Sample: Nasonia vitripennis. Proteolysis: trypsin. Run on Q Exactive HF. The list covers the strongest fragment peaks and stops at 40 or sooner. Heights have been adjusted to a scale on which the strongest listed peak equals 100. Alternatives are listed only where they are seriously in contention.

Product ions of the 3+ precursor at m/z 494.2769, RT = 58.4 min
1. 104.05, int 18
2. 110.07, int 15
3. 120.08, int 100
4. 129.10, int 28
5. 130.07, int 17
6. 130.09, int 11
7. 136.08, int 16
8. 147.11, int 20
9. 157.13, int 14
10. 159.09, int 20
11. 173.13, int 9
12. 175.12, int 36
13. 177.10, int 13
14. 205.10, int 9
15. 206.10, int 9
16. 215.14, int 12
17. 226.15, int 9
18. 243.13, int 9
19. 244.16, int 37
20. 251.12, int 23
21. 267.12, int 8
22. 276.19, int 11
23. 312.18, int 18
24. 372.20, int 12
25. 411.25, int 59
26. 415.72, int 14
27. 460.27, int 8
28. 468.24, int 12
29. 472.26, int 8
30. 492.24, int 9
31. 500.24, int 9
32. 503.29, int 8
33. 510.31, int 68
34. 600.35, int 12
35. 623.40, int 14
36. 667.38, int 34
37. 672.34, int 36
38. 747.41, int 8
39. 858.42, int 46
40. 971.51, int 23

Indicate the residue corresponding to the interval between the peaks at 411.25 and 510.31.
Spacing 99.06 -> valine (V), residue mass 99.07.

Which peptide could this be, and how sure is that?
FGVRPDWLVVHR
Assignment confidence: 0.99
Could also be: none found

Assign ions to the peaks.
ion	m/z
imm. H	110.07
imm. F	120.08
imm. W	159.09
y1	175.12
a2	177.10
b2	205.10
y2	312.18
y3	411.25
b4	460.27
y4	510.31
y5	623.40
y11^2	667.38
b6	672.34
b7	858.42
b8	971.51

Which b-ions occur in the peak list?
b2, b4, b6, b7 and b8.

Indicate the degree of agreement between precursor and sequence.
Expected m/z 494.2772; deviation -0.7 ppm.